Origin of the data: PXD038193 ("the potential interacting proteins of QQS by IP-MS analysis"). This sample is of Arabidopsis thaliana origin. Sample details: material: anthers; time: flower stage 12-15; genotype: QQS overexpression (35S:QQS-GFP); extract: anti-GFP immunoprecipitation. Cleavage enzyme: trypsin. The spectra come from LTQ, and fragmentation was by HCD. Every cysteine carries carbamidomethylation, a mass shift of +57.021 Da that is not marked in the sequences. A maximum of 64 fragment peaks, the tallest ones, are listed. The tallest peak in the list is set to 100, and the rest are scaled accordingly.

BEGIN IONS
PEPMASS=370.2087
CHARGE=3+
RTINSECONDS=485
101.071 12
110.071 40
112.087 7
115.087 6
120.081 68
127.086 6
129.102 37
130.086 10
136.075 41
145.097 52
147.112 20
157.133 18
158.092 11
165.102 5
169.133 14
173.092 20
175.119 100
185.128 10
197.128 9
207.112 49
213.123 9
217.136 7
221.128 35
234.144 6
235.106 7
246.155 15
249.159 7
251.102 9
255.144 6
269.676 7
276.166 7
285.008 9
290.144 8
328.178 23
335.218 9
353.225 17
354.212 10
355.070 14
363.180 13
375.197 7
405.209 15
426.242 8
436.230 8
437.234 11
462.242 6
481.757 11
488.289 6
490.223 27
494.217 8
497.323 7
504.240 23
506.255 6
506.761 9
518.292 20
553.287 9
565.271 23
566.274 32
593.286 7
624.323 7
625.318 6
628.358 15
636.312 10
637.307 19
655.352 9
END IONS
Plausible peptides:
#1 KEPVHLTER (99%)
Chemical formula: C48H81N15O15 | Precursor error: +0.6 ppm | Share of listed intensity explained: 24% | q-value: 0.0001 | Order not fixed by the main ion series: K1-E2, P3-V4, T7-E8
Fragment assignments: immonium H (110.07); immonium R-NH3 (112.09); y1-NH3 (158.09); y1 (175.12); y5^2+ (328.18); y3 (405.21); y7^2+ (426.24); b4-NH3 (437.23); y8-H2O^2+ (481.76); y4 (518.29); y5 (655.35)